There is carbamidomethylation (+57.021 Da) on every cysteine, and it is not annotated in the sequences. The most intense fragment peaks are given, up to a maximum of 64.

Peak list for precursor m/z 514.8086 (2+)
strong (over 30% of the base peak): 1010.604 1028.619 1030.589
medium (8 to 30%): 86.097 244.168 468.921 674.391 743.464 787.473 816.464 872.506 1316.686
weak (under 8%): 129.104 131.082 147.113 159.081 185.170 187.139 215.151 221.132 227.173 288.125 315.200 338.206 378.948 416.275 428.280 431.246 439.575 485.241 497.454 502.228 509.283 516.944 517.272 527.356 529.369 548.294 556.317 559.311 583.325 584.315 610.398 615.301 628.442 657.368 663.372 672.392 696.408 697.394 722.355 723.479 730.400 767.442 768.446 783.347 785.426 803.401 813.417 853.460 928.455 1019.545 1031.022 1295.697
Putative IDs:
1. QLIM[Oxidation]VIAPK, 0.70
2. QLLM[Oxidation]VIAPK, 0.25
I/L variants: identical fragment masses.
Measured neutral mass: 1027.603 Da
Labelled peaks (best match):
86.10 immonium L/I
147.11 y1
244.17 y2
315.20 y3
338.21 b3-NH3
485.24 b4-NH3
527.36 y5
583.33 b5-H2O
584.32 b5-NH3
657.37 y6-NH3
674.39 y6
696.41 b6-H2O
697.39 b6-NH3
723.48 y7-CH4SO
767.44 b7-H2O
787.47 y7
1028.62 prec

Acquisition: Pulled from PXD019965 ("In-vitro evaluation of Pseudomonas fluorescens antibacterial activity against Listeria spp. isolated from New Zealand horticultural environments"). The sample comes from Pseudomonas fluorescens. The sample: material: cells; medium: BHI broth; time: 24 h growth; extract: whole-cell lysate, tryptic digest. Enzyme: trypsin. Recorded on TripleTOF 6600.